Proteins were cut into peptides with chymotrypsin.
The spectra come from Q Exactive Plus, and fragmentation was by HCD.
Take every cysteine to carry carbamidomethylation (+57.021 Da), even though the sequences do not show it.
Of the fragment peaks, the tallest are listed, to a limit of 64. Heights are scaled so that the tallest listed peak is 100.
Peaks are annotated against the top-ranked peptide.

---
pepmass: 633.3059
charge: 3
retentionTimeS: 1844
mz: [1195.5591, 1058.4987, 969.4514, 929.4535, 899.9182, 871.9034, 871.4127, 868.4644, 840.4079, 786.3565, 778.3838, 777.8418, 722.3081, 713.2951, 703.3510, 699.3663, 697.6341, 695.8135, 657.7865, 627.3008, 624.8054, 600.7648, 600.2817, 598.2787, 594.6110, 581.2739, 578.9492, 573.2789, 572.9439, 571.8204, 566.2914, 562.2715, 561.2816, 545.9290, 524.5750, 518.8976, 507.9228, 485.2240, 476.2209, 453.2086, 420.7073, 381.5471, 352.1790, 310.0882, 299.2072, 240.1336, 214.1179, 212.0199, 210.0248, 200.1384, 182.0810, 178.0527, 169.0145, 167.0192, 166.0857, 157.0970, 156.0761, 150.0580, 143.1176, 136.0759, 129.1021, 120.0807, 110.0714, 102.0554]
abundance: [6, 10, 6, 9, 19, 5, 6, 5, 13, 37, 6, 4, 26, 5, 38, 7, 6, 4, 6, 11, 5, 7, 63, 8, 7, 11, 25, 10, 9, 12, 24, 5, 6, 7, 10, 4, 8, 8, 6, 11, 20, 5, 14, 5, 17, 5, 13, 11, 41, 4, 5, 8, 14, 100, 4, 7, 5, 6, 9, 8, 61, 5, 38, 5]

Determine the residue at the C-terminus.
Tyrosine [Y].

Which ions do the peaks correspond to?
182.0810 = y1 +Y; 453.2086 = y3 +RD; 566.2914 = y4 +L; 703.3510 = y5 +H; 352.1790 = y5^2+; 840.4079 = y6 +H; 420.7073 = y6^2+; 969.4514 = y7 +E; 485.2240 = y7^2+; 657.7865 = y10^2+ +DTE; 722.3081 = y11^2+ +E; 786.3565 = y12^2+ +K; 562.2715 = y13^3+ +I; 871.4127 = y14^2+ +G; 581.2739 = y14^3+; 899.9182 = y15^2+ +G; 600.2817 = y15^3+; 157.0970 = b2 +VG; 214.1179 = b3 +G; 699.3663 = b7; 929.4535 = b9 +TE; 1058.4987 = b10 +E; 1195.5591 = b11 +H; 598.2787 = b11^2+; 476.2209 = y7-18^2+; 777.8418 = y12-17^2+; 129.1021 = a2; 627.3008 = p-18^3+; 299.2072 = internal GIK; 102.0554 = immonium E; 110.0714 = immonium H; 136.0759 = immonium Y

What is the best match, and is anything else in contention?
{"VGGIKEDTEEHHLRDY": "99%"}